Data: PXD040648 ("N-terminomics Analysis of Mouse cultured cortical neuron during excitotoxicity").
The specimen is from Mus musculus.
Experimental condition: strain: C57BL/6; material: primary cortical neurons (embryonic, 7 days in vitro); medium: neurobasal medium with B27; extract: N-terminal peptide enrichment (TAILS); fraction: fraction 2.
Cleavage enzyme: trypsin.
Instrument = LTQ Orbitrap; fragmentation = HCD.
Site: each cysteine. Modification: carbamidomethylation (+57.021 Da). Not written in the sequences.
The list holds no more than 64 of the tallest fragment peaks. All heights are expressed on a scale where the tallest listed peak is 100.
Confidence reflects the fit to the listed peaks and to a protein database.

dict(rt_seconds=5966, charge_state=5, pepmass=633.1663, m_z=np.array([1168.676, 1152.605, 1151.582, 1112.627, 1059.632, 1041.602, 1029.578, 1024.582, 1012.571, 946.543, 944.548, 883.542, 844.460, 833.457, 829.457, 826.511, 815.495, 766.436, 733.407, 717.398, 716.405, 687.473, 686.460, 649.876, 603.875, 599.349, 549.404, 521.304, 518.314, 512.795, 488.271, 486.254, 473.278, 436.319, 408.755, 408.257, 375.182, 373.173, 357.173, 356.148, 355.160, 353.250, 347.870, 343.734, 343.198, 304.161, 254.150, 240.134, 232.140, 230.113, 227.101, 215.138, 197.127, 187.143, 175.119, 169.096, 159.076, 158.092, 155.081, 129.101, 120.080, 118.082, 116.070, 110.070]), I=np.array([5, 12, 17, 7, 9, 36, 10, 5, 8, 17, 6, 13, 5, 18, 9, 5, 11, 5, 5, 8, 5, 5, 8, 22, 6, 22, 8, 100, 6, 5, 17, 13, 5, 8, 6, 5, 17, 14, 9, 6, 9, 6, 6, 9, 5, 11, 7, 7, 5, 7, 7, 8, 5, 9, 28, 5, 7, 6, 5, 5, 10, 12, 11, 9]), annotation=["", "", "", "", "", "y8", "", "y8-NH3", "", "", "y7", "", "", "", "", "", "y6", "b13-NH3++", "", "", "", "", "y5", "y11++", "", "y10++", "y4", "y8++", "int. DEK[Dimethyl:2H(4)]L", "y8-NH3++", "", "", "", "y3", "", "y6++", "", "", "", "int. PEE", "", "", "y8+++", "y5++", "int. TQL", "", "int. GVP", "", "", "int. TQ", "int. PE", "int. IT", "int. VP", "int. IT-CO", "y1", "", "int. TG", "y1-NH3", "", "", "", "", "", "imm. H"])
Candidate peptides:
- [Dimethyl:2H(4)]-DTQLITVDEK[Dimethyl:2H(4)]LDITTLTGVPEEHIK[Dimethyl:2H(4)]TR: weak, 40%
- none of these: weak, 60%
Neutral mass: 3160.795 Da